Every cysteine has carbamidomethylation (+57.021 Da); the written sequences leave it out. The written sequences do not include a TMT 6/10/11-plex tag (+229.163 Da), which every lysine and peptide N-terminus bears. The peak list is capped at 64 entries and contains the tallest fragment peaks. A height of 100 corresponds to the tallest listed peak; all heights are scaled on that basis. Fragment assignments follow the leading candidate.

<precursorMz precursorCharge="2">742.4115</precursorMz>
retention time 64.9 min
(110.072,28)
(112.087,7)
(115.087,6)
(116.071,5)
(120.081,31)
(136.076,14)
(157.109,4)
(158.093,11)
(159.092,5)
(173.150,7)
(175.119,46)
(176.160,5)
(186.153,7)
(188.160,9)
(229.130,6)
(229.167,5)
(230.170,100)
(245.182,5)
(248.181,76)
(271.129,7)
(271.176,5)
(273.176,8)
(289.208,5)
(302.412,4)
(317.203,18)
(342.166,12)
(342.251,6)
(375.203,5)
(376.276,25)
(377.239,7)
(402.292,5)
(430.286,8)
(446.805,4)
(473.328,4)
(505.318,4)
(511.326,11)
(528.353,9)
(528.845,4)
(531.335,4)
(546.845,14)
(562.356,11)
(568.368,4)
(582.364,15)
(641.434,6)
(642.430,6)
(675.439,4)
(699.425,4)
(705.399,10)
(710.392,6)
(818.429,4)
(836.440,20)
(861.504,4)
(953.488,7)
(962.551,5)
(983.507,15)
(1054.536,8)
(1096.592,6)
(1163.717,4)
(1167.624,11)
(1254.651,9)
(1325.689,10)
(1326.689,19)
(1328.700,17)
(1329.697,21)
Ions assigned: 112.087 = imm(R-NH3) | 120.081 = imm(F) | 157.109 = y1-H2O | 158.093 = y1-NH3 | 175.119 = y1 | 229.130 = y2-NH3 | 230.170 = intact tag | 289.208 = a1 | 317.203 = b1 | 402.292 = a2 | 430.286 = b2 | 531.335 = b3 | 705.399 = b5 | 818.429 = b6-H2O | 836.440 = b6 | 953.488 = y9 | 983.507 = b7 | 1054.536 = y10 | 1096.592 = b8 | 1167.624 = b9
Candidate sequences:
1. SLTSSMFLAAAR, firm
Chemical formula: C62[13C]4H111N16[15N]O19S
Theoretical neutral mass: 1482.8067 Da
Error: +1.1 ppm
Cleavages seen: 9 of 11
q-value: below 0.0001
From protein: Malate dehydrogenase (Oxaloacetate decarboxylating) (Synpcc7942_1297, Q31NP2)
Measured neutral mass: 1482.808 Da

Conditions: The analysed material came from Synechococcus elongatus PCC 7942 = FACHB-805. Experimental condition: strain: PCC 7942; method: TMT labelling, nanoLC-MS/MS Q Exactive HF-X, HCD DDA; mixed conditions: uninduced, 2 h induced, 4 h induced degron system (3 replicates each). Enzyme: trypsin.